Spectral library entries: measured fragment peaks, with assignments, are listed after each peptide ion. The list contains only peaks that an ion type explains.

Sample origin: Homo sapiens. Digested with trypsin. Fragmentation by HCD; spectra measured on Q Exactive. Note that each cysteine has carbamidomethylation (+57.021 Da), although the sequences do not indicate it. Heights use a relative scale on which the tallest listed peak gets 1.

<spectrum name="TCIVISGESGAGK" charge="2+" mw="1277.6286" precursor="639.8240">
<mz>129.102 147.113 186.123 262.085 375.167 419.227 474.237 605.286 631.316 692.317 805.390 904.464 1017.535</mz>
<intensity>1.00 0.26 0.10 0.67 0.38 0.10 0.22 0.12 0.29 0.41 0.58 0.34 0.25</intensity>
<label>"y1-18" "y1" "y2-18" "b2" "b3" "y5" "b4" "y7" "p-17(2+)" "y8" "y9" "y10" "y11"</label>
</spectrum>
Confidence: 0.99